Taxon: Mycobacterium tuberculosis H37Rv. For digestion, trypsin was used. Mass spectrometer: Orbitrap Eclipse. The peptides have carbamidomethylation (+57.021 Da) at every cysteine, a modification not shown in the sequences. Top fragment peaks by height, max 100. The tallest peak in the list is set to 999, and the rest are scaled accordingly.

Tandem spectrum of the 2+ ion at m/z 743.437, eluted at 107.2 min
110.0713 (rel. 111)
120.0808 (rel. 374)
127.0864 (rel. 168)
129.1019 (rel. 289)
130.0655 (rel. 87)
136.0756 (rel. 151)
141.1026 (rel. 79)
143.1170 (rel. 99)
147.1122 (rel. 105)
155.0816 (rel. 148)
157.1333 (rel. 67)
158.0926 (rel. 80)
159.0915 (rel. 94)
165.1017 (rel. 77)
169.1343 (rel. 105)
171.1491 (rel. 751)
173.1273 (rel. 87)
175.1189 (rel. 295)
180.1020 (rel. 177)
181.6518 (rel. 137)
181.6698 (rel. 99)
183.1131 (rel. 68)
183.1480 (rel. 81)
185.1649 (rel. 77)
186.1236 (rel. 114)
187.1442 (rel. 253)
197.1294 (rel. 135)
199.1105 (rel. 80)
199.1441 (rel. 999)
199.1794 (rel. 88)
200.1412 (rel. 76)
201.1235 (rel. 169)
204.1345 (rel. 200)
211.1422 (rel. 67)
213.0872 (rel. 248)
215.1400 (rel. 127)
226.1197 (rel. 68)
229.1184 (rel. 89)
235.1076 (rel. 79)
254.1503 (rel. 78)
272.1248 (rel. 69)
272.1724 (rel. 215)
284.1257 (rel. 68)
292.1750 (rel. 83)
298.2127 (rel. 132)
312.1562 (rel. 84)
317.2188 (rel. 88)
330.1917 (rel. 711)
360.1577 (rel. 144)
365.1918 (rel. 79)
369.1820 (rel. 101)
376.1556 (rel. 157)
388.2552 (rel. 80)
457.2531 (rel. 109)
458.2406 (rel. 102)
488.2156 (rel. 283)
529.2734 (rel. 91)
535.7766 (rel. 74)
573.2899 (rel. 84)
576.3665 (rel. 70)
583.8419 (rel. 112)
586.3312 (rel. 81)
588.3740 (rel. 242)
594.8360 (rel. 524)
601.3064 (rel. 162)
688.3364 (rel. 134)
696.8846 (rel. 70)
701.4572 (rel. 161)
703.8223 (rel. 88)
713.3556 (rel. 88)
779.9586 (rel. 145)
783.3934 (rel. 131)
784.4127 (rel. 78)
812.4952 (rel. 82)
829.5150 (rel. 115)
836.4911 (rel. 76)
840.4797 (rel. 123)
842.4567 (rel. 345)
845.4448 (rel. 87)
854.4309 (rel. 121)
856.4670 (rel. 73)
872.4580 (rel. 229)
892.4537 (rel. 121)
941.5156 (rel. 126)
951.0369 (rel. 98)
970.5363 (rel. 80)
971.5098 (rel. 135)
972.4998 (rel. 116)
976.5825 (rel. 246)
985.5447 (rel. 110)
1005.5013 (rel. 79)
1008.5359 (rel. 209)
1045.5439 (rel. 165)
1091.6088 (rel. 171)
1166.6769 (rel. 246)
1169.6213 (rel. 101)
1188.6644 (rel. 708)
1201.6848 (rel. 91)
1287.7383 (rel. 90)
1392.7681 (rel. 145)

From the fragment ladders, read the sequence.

The precursor at m/z 743.437, charge 2+, has a neutral mass of 1484.859 Da.

y series (read from the C-terminus; start 19.018, water plus a proton):
y1 147.1122: +128.0944 = K
y2 204.1345: +57.0223 = G
y3 317.2188: +113.0843 = L/I
y4 388.2552: +71.0364 = A
y6 588.3740: +200.1188 = a gap (could be L/I + S, or T + V, in either order)
y7 701.4572: +113.0832 = L/I
y8 829.5150: +128.0578 = Q
y9 976.5825: +147.0675 = F
y10 1091.6088: +115.0263 = D
y11 1188.6644: +97.0556 = P
y12 1287.7383: +99.0739 = V
Step from the last y ion to MH+: 198.13 = maybe V + V

b series read N-terminus first; origin at a proton (1.007):
b2 199.1441: +198.1368 = maybe V + V
b3 298.2127: +99.0686 = V
b(n) 985.5447: +687.3320 = an unassigned stretch

From b 985.5447, y 588.3740 and the neutral mass: 87.04 = S
From b 985.5447, y 388.2552 and the neutral mass: 113.07 = L/I

Putting the steps together: {198.1368}VPDFQLSLALGK. This is not a full sequence. Each L may be isoleucine.

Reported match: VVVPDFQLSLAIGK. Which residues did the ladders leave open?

198.1368: VV, 198.137 by calculation
The whole peptide comes to 1484.860 Da, against 1484.859 measured.

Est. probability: 99%
Interpreted peaks: 120.08 imm(F) | 129.10 y1-H2O | 147.11 y1 | 171.15 a2 | 186.12 y2-H2O | 199.14 b2 | 204.13 y2 | 298.21 b3 | 312.16 int(VPD) | 317.22 y3 | 360.16 int(PDF) | 388.26 y4 | 488.22 int(PDFQ) | 588.37 y6 | 594.84 y11++ | 701.46 y7 | 812.50 y8-NH3 | 829.52 y8 | 976.58 y9 | 985.54 b9 | 1091.61 y10 | 1188.66 y11 | 1287.74 y12